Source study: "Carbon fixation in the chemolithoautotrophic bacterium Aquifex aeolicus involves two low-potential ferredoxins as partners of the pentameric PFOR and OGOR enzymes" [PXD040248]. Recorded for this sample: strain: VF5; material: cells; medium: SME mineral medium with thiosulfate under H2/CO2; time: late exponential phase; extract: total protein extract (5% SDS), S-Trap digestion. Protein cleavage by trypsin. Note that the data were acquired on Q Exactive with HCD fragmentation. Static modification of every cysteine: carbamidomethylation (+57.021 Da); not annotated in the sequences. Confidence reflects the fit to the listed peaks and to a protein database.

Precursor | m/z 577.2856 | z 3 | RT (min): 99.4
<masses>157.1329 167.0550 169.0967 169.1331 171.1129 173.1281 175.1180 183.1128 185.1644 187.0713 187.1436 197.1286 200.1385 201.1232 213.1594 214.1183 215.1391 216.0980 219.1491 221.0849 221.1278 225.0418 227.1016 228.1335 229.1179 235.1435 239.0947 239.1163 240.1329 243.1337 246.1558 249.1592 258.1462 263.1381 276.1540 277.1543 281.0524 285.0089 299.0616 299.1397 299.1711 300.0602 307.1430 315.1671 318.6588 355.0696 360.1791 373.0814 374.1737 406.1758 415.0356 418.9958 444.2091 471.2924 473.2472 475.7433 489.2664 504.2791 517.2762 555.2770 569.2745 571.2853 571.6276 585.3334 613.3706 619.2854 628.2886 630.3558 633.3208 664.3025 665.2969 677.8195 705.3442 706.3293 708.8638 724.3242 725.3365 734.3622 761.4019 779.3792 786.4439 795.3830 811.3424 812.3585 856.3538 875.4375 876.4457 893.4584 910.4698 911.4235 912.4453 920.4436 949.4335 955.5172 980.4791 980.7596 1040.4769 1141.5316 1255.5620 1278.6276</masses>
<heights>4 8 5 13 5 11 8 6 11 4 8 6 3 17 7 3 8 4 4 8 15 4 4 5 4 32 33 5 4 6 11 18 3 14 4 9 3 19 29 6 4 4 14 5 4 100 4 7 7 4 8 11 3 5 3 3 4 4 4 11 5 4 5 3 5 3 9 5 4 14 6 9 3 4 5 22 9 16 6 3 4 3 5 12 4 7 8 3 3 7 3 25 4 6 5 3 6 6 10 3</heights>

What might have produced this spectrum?
#1 VYLVNTEVFKDDCK [0.99]

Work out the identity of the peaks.
y2 (307.1430), y5 (665.2969), y6 (812.3585), y7 (911.4235), y8 (1040.4769), y9 (1141.5316), y10 (1255.5620), y10 2+ (628.2886), y11 2+ (677.8195), y12 2+ (734.3622), b2 (263.1381), y10-H2O 2+ (619.2854), a2 (235.1435), precursor-H2O 3+ (571.2853)

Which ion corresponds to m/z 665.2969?
For m/z 665.2969, the assignment is y5: the last 5 residues (KDDCK), charge 1+.

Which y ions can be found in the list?
y2, y5, y6, y7, y8, y9, y10, y11 and y12.

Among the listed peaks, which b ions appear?
b2.

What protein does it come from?
HTH tetR-type domain-containing protein (aq_321, O66658), residues 111 to 124.